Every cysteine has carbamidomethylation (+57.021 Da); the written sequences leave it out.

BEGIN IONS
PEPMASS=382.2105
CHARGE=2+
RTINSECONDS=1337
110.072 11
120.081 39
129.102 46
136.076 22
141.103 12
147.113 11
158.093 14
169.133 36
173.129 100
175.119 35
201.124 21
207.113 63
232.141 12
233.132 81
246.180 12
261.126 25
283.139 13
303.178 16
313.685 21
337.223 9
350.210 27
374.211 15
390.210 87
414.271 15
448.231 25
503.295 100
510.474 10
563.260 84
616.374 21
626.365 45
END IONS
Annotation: 175.119 [y1]; 232.141 [y2]; 303.178 [y3]; 390.210 [y4]; 503.295 [y5]; 616.374 [y6]; 261.126 [b2]; 374.211 [b3]; 158.093 [y1-NH3]; 233.132 [a2]; 350.210 [prec-CH4SO^2+]
What it could be:
* M(ox)LLSAGR | 99%
Modified residues: oxidation on M1; Chemical formula: C31H58N10O10S; Calculated mass: 762.4058 Da; Explained intensity: 42%; Measured neutral mass: 762.406 Da; Stretches of unproven order: none

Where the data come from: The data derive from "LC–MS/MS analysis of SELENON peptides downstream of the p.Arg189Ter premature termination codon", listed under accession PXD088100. The analysed material came from Homo sapiens. The digesting enzyme was trypsin. Instrument = Q Exactive; fragmentation = HCD.